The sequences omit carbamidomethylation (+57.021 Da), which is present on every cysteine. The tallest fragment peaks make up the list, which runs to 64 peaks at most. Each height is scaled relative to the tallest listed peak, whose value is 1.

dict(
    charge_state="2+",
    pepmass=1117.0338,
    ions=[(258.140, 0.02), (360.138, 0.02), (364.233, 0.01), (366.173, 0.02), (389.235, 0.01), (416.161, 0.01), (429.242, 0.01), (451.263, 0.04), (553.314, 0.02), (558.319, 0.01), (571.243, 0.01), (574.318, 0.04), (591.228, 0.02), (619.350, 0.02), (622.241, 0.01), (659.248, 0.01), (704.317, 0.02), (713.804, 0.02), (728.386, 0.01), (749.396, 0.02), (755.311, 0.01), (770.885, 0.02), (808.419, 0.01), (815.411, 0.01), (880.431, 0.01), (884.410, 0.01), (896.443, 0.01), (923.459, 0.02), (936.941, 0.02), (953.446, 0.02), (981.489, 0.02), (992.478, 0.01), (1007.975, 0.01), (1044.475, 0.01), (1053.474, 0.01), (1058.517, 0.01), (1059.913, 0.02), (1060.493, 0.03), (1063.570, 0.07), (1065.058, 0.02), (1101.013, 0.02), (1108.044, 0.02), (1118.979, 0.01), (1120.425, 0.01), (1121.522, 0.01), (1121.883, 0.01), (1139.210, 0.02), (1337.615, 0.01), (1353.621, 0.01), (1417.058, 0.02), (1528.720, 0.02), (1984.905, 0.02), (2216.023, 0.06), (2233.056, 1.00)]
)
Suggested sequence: LHISPSNMTNQNTNEYLEK, fairly high
PTMs: none; Chemical formula: C94H149N27O34S; Explained intensity: 62%; Backbone bonds with an ion: 8 of 18; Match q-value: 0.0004; Order not shown by the fragments: H2-I3, P5-N7, N10-N12, T13-Y16, L17-K19
Peak labels: 364.233 is b3; 389.235 is y3; 451.263 is b4; 749.396 is b7; 880.431 is b8; 896.443 is y7; 981.489 is b9; 992.478 is y8-H2O; 1060.493 is y18^2+; 1108.044 is precursor-H2O^2+; 1121.522 is y9-NH3; 1337.615 is b12; 1353.621 is y11; 2233.056 is precursor

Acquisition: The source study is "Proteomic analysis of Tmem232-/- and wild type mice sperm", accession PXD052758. The sample was sourced from Mus musculus. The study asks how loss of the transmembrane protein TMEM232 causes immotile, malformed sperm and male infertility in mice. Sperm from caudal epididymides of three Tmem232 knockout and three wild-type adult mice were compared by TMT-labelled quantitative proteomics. Sample conditions: material: sperm from caudal epididymis; time: 8 weeks old; multiplexed genotypes: Tmem232 knockout and wild type. Proteins were cut into peptides with trypsin. The mass spectrometer was timsTOF Pro. These are deconvoluted peaks, so an ion of higher charge, the precursor included, can appear at its 1+ m/z.